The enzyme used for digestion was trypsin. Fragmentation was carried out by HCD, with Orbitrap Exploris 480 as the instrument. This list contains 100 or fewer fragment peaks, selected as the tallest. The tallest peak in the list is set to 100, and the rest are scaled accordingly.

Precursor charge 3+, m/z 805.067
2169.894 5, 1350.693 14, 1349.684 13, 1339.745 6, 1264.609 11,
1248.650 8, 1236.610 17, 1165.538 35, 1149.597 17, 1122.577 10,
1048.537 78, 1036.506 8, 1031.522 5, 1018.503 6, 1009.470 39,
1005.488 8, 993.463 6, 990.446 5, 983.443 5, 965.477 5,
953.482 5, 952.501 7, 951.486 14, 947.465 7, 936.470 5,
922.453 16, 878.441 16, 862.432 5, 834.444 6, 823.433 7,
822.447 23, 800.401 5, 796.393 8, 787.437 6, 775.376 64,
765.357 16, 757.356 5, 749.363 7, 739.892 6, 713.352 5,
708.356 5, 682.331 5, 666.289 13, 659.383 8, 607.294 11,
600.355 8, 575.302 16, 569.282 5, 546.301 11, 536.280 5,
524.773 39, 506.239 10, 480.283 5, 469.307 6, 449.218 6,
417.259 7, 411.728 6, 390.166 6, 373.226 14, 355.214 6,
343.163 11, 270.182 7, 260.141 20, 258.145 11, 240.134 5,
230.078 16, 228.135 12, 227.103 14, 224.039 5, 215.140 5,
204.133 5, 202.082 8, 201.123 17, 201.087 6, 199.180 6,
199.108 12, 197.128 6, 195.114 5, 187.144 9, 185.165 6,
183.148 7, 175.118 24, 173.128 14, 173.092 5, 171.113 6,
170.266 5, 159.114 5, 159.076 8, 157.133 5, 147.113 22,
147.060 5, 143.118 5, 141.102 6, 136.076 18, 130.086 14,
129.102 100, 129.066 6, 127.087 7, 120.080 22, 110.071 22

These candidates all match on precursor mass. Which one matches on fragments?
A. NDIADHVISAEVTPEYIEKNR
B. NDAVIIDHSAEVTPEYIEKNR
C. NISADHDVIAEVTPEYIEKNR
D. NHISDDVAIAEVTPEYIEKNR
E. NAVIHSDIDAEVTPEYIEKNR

Candidate A, NDIADHVISAEVTPEYIEKNR. The matched b and y ions number 22 for A, 19 for B, 18 for C, 17 for D and 17 for E.

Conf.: firm
Annotation:
110.071	imm(H)
136.076	imm(Y)
175.118	y1
202.082	a2
230.078	b2
343.163	b3
390.166	int(PEY)
411.728	y6^2+
417.259	y3
524.773	y8^2+
546.301	y4
575.302	y9^2+
659.383	y5
666.289	b6
765.357	b7
796.393	b15^2+
822.447	y6
878.441	b8
947.465	b9-18
951.486	y7
965.477	b9
990.446	b18-17^2+
1018.503	b10-18
1031.522	y8-17
1036.506	b10
1048.537	y8
1149.597	y9
1165.538	b11
1248.650	y10
1264.609	b12